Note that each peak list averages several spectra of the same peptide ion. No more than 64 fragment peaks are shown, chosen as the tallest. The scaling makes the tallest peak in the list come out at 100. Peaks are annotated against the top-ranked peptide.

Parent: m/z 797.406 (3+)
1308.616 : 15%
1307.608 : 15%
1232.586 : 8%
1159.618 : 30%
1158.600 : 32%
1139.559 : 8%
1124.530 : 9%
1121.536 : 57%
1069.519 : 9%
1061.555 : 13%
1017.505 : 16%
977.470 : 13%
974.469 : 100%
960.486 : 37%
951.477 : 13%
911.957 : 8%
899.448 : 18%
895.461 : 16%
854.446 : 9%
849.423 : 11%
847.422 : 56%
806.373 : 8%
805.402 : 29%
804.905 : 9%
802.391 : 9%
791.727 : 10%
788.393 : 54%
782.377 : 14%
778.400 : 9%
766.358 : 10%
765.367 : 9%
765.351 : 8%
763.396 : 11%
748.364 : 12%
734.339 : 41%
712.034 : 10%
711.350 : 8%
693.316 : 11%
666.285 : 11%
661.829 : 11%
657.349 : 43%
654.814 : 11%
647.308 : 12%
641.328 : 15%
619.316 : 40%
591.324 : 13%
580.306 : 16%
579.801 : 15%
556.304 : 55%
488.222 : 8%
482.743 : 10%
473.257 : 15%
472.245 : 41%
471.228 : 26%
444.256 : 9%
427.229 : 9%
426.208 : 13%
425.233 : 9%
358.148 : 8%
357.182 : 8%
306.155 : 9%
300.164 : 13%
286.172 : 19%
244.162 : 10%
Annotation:
647.308	y5
734.339	y6
847.422	y7
960.486	y8
1061.555	y9
1158.600	y10
579.801	y10^2
748.364	y13^2
804.905	y14^2
854.446	y15^2
911.957	y16^2
1017.505	y18^2
357.182	b3
471.228	b4
782.377	b7
895.461	b8
1069.519	b10
1232.586	b11
472.245	y8-17^2
951.477	y17-18^2
666.285	b6-17
765.351	b7-17
791.727	precursor-17^3
358.148	int. GWN
425.233	int. PDVL
580.306	y10^2 iso1
1159.618	y10 iso1
Rank 1: LGWNPDVLSSYPTILSFSHEK [confident]
Modified residues: none
Monoisotopic mass: 2389.1954 Da
Bond coverage: 13 of 20
Residues whose order the peaks leave open: L1-W3, F17-K21

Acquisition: The specimen is from Zea mays. Fragmentation mode: CID.